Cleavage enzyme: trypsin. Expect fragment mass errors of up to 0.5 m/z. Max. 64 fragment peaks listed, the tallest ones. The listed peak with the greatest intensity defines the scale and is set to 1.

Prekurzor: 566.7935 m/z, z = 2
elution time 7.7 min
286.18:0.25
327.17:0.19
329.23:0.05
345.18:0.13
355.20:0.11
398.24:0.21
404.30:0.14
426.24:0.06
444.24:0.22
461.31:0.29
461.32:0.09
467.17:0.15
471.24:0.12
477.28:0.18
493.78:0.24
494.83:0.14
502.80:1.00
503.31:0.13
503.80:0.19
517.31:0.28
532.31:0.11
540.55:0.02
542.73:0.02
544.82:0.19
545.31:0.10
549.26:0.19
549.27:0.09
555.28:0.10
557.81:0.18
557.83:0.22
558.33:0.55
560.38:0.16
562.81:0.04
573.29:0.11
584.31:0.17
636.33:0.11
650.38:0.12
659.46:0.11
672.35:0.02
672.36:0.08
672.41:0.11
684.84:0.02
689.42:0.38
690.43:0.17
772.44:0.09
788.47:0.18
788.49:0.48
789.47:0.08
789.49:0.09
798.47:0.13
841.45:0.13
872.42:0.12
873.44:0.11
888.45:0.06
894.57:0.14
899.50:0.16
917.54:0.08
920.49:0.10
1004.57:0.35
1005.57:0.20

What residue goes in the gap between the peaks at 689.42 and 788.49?
They sit 99.07 apart, and that matches valine (V) (residue mass 99.07).

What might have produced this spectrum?
GASEVEVGEKK (prob. 99%)

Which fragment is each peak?
* 404.30 = y3
* 461.31 = y4
* 560.38 = y5
* 689.42 = y6
* 788.49 = y7
* 917.54 = y8
* 1004.57 = y9
* 502.80 = y9^2
* 345.18 = b4
* 444.24 = b5
* 573.29 = b6
* 672.36 = b7
* 899.50 = y8-18
* 327.17 = b4-18
* 426.24 = b5-18
* 555.28 = b6-18
* 545.31 = a6
* 557.83 = precursor-18^2
* 690.43 = y6 13C
* 789.47 = y7 13C
* 1005.57 = y9 13C

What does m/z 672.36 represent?
m/z 672.36 is labelled b7, which refers to the first 7 residues (GASEVEV), charge 1+.

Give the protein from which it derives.
Heat shock protein 60, mitochondrial (HSP60, P19882), residues 405 to 415.